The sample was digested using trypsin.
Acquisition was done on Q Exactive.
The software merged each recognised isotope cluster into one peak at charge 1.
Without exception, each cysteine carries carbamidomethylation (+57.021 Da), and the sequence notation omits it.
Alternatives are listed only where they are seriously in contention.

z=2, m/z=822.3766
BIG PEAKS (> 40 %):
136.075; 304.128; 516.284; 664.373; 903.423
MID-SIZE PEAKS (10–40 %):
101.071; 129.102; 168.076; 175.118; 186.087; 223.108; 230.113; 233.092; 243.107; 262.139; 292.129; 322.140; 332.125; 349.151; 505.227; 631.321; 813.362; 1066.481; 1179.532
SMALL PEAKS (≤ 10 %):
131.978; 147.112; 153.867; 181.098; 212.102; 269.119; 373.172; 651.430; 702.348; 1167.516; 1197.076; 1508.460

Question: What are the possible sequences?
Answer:
1. QGYQTYSNADGAVNR (confidence 99%)

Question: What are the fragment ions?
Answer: 101.071 is a1, 136.075 is imm. Y, 168.076 is b2-H2O, 175.118 is y1, 186.087 is b2, 212.102 is QT-H2O internal, 230.113 is QT internal, 292.129 is YQ internal, 332.125 is b3-NH3, 349.151 is b3, 516.284 is y5, 631.321 is y6, 702.348 is y7, 813.362 is precursor-H2O 2+, 903.423 is y9, 1066.481 is y10, 1167.516 is y11